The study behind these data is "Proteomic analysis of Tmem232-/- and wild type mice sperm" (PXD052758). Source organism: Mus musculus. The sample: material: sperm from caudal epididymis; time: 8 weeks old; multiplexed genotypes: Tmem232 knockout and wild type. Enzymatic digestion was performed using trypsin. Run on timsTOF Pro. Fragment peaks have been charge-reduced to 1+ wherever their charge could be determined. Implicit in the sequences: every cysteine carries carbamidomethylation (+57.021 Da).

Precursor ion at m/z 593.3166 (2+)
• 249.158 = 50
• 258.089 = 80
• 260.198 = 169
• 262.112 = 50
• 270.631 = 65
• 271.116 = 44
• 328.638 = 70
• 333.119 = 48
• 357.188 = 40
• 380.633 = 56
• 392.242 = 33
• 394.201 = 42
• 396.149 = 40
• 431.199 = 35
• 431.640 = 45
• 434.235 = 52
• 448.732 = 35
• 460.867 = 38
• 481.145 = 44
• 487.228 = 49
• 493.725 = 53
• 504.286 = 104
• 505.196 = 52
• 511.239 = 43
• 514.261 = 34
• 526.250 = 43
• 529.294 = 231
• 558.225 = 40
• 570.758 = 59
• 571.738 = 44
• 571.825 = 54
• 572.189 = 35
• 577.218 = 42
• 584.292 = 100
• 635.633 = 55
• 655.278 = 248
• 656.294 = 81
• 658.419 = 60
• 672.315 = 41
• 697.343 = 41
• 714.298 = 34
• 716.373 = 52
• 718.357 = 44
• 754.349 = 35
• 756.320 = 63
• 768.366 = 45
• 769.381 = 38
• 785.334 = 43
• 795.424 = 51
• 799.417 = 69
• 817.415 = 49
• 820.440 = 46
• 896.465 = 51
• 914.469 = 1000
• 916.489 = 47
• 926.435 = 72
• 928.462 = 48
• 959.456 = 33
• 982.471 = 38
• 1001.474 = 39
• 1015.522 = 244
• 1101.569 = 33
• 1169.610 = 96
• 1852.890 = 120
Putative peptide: GITPCKPGDIK 0.99
Chemical formula: C51H88N14O16S; Theoretical neutral mass: 1184.6223 Da; Mass error: -3.1 ppm; Explained intensity: 46%; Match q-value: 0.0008; Source protein: Dihydroxyacetone phosphate acyltransferase (Gnpat, P98192); Protein positions: 61-71; Order not fixed by the main ion series: G1-I2, C5-K6, P7-D9, I10-K11
Peak identities:
ion	m/z
y2	260.20
y5	529.29
y7	817.42
y8	914.47
y9	1015.52
b9	926.44
y7-18	799.42
y8-18	896.47
y8-18(2+)	448.73
b5-18	511.24
TPCK internal	487.23
PCKPGD internal	655.28